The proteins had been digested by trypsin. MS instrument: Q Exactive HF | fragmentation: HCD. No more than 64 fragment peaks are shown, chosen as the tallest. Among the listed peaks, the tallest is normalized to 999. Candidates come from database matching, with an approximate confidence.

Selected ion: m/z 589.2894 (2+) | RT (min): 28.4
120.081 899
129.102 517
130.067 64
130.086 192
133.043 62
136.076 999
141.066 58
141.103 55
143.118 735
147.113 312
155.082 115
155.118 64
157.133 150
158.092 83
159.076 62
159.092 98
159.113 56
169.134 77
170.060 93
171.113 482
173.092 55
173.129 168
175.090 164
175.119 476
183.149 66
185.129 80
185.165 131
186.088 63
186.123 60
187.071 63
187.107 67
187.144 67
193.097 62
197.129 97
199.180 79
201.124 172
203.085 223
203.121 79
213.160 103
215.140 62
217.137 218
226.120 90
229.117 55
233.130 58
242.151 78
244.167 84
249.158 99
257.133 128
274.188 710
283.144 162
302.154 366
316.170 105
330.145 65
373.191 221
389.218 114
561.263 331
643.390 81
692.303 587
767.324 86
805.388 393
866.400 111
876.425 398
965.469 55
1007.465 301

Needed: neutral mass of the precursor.
Subtract 1.00728 from the m/z and multiply the result by 2: 1176.564 Da.

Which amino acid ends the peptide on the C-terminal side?
R (arginine).

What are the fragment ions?
y1 +R 175.12, y2 +V 274.19, y3 +D 389.22, y5 +GD 561.26, y6 +M 692.30, y7 +I 805.39, y8 +A 876.43, y9 +M 1007.47, b2 +AV 171.11, b3 +M 302.15, b4 +A 373.19, y1-NH3 158.09, a2 143.12, int(AI-CO) 157.13, int(MA-CO) 175.09, int(AI) 185.13, int(MA) 203.09, int(MAI) 316.17

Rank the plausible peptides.
AVMAIMGDDVR
Posterior probability: 0.99

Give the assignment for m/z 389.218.
m/z 389.218, ion y3, the last 3 residues (DVR), charge 1+.

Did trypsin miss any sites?
No site was missed.

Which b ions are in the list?
b2, b3 and b4.